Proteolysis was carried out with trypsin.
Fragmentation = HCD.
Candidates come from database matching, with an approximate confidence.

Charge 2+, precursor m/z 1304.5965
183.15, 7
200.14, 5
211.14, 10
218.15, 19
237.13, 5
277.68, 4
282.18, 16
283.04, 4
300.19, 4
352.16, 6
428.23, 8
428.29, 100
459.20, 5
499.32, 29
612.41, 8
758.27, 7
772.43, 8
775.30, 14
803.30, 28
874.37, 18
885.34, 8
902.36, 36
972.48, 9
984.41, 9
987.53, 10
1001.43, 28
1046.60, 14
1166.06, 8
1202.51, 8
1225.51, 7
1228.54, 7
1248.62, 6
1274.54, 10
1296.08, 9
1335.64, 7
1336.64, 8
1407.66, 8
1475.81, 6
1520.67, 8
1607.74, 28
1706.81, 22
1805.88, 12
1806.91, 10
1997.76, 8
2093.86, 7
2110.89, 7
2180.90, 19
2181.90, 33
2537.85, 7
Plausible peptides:
  YDASNDHVVSNASC[+57.0215]TTNC[+57.0215]LAPLAK, probability 0.99
PTMs: carbamidomethylation on C14 and carbamidomethylation on C18
Formula: C107H170N32O40S2
Calculated monoisotopic mass: 2607.1694 Da
Matched intensity: 78%
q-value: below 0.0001
Stretches of unproven order: Y1-H7, S10-N11, C14-T15, T16-N17, P21-L22, A23-K24
Fragment assignments:
y2	218.15
y4	428.29
y5	499.32
y6	612.41
y7	772.43
y9	987.53
y11	1248.62
y12	1335.64
y15	1607.74
y16	1706.81
y17	1805.88
b7	803.30
b8	902.36
b9	1001.43
b11	1202.51
b20	2180.90
y2-H2O	200.14
b8-NH3	885.34
b9-NH3	984.41
a7	775.30
a8	874.37
parent-NH3 2+	1296.08
int. PL-CO	183.15
int. PL	211.14
int. HV	237.13
int. LAP	282.18
int. DHV	352.16
y12 isotope	1336.64
b20 isotope	2181.90